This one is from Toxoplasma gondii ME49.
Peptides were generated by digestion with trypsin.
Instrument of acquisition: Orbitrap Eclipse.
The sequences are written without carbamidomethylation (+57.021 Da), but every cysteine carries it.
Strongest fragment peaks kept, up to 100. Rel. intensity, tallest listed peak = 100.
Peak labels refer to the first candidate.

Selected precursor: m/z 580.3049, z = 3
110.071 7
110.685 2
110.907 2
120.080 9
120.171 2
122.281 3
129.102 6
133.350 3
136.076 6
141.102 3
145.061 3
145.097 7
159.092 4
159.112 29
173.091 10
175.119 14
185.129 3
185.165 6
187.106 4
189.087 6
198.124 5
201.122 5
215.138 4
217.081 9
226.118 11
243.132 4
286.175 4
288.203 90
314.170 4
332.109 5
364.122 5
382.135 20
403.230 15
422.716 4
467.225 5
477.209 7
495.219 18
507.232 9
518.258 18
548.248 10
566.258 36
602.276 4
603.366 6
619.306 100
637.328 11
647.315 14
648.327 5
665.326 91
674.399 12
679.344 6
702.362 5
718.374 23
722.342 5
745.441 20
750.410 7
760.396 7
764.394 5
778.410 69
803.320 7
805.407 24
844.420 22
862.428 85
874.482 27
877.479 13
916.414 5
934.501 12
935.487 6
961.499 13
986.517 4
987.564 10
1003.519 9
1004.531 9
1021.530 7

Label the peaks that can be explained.
110.071 = immonium H; 145.061 = internal GS; 159.112 = internal SV-CO; 175.119 = y1; 185.129 = internal IA; 187.106 = internal SV; 201.122 = internal VT; 217.081 = a2; 288.203 = y2; 332.109 = internal TDD; 364.122 = b3-H2O; 382.135 = b3; 403.230 = y3; 422.716 = y8-H2O 2+; 467.225 = a4; 477.209 = b4-H2O; 495.219 = b4; 518.258 = y4; 548.248 = b5-H2O; 566.258 = b5; 602.276 = y5-NH3; 619.306 = y5; 637.328 = a6; 647.315 = b6-H2O; 665.326 = b6; 718.374 = y6; 760.396 = b7-H2O; 778.410 = b7; 805.407 = y7; 844.420 = y8-H2O; 862.428 = y8; 877.479 = b8; 934.501 = b9; 961.499 = y9; 1003.519 = b10-H2O; 1004.531 = b10-H2O isotope; 1021.530 = b10

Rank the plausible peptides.
EDHIAVLVGSVTDDIR (confidence 0.99)
Likely also present: TAIEAAAMLLR [z=2] - 173.091 = b2; 286.175 = b3; 603.366 = y5; 674.399 = y6; 745.441 = y7; 874.482 = y8; 987.564 = y9